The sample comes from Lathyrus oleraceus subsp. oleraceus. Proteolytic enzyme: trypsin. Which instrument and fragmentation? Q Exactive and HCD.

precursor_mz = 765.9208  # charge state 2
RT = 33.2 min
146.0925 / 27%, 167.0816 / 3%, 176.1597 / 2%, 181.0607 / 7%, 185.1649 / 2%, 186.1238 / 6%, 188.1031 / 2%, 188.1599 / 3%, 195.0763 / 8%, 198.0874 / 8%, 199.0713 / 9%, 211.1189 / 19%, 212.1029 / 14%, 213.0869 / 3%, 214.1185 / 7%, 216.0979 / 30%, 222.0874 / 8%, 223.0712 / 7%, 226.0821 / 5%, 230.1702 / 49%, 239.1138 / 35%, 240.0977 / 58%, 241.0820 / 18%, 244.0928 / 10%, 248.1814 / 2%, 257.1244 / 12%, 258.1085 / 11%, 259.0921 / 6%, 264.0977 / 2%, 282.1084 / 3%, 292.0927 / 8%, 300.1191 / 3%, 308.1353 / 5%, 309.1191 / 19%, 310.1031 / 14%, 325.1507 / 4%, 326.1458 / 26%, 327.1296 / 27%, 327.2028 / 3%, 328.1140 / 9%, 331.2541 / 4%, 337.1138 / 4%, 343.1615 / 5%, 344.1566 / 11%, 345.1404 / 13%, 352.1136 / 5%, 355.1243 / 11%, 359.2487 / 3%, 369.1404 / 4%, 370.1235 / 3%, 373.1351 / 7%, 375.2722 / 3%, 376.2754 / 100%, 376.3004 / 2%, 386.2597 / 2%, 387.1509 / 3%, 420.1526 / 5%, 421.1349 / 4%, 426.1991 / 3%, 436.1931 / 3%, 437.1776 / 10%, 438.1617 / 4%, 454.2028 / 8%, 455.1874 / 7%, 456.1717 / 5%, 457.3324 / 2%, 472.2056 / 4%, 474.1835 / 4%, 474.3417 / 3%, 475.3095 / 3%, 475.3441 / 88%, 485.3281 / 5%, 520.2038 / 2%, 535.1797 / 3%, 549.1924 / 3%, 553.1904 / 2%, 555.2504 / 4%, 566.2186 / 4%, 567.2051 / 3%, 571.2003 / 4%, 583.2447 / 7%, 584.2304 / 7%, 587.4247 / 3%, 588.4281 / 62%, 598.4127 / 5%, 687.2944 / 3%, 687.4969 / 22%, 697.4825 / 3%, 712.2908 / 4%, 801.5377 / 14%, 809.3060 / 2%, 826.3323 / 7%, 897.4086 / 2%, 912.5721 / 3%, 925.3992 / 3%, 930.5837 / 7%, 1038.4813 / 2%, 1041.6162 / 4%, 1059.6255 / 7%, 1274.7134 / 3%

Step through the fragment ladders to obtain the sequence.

The 2+ precursor at m/z 765.9208 corresponds to a neutral mass of 1529.827 Da.

With water plus a proton (19.018) as the starting point, the y ladder from the C-terminus reads:
y1 376.2754: +357.2576 = K(+229.16)
y2 475.3441: +99.0687 = V
y3 588.4281: +113.0840 = L/I
y4 687.4969: +99.0688 = V
y5 801.5377: +114.0408 = N
y6 930.5837: +129.0460 = E
y7 1059.6255: +129.0418 = E
y9 1274.7134: +215.0879 = a gap that fits N + T, or Q + S (order open)
Spacing between the final y ion and MH+: 256.12 = tentatively Q + Q

Stepping through the b ions from the N-terminus, beginning from a proton (1.007):
b2 257.1244: +256.1171 = tentatively Q + Q
b3 344.1566: +87.0322 = S

From b 344.1566, y 1059.6255 and the neutral mass: 128.06 = Q

Partial sequence: [gap 256.1171]SQEENVLVK(tmt). L stands for leucine or isoleucine, which have the same mass.

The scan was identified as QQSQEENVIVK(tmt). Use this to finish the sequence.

The gap of 256.1171 is QQ, calculated 256.117.
Total: 1529.825 Da calculated, 1529.827 Da from the precursor.

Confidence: secure, 99%
Fragment matches: 376.2754 (y1); 475.3441 (y2); 588.4281 (y3); 687.4969 (y4); 801.5377 (y5); 930.5837 (y6); 1059.6255 (y7); 1274.7134 (y9); 257.1244 (b2); 344.1566 (b3); 359.2487 (y1-NH3); 457.3324 (y2-H2O); 912.5721 (y6-H2O); 1041.6162 (y7-H2O); 239.1138 (b2-H2O); 240.0977 (b2-NH3); 326.1458 (b3-H2O); 327.1296 (b3-NH3); 454.2028 (b4-H2O); 455.1874 (b4-NH3); 583.2447 (b5-H2O); 584.2304 (b5-NH3); 712.2908 (b6-H2O); 826.3323 (b7-H2O); 925.3992 (b8-H2O); 1038.4813 (b9-H2O); 186.1238 (int NV-CO); 188.1031 (int QS-CO); 198.0874 (int QS-H2O); 214.1185 (int NV); 216.0979 (int QS); 226.0821 (int EN-H2O); 241.0820 (int EE-H2O); 244.0928 (int EN); 258.1085 (int QE); 259.0921 (int EE); 325.1507 (int ENV-H2O); 327.2028 (int NVI); 343.1615 (int ENV); 345.1404 (int SQE); 355.1243 (int EEN-H2O); 369.1404 (int QEE-H2O); 373.1351 (int EEN); 387.1509 (int QEE); 472.2056 (int EENV); 474.1835 (int SQEE); 230.1702 (intact tag)